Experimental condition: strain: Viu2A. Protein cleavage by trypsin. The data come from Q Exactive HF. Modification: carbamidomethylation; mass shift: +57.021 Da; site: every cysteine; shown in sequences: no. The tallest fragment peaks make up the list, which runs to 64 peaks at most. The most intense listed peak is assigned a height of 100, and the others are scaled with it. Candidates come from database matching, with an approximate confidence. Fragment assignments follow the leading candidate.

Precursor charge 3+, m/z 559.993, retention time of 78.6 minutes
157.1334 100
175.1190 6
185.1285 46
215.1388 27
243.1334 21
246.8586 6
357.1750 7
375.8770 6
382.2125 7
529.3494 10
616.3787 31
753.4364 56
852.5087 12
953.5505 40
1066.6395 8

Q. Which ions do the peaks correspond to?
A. 175.12 is y1 +R, 529.35 is y5, 616.38 is y6 +S, 753.44 is y7 +H, 852.51 is y8 +V, 953.55 is y9 +T, 1066.64 is y10 +L, 185.13 is b2 +AI, 157.13 is a2, 215.14 is internal-LT, 243.13 is internal-LE, 357.18 is internal-LEN

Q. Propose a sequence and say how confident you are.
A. AILENALTVHSALVAR [0.99]

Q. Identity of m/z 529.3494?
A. At m/z 529.3494: y5, corresponding to the last 5 residues (ALVAR), charge 1+.